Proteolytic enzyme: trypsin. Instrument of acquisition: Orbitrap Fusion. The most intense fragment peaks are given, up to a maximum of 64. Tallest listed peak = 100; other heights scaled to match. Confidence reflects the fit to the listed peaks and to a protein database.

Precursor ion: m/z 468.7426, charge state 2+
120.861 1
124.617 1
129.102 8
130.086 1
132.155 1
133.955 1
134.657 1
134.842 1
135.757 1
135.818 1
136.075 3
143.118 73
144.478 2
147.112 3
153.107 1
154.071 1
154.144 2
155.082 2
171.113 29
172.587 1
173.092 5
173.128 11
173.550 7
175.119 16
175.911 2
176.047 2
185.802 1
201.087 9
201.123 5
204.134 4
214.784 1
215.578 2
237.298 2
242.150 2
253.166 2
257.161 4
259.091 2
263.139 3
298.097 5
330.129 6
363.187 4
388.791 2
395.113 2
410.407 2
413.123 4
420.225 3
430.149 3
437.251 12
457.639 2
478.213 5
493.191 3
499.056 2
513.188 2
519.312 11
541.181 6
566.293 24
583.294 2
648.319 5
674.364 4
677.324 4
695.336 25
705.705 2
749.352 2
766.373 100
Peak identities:
m/z 766.373: y6
m/z 143.118: a2
m/z 171.113: b2
m/z 695.336: y5
m/z 566.293: y4
m/z 175.119: y1
m/z 437.251: y3
m/z 201.087: internal AE
m/z 330.129: internal AEE
m/z 173.092: internal AE-CO
m/z 677.324: y5-H2O
m/z 257.161: y2-NH3
m/z 136.075: imm Y
m/z 420.225: y3-NH3
m/z 263.139: internal YV
m/z 493.191: internal AEEY
m/z 242.150: b3
m/z 749.352: y6-NH3
m/z 259.091: internal EE
Assignment: AVAEEYVR
Certainty: 0.99
Lower-ranked matches: none close
Precursor mass error: -0.6 ppm; Share of listed intensity explained: 71%; Observed mass: 935.471 Da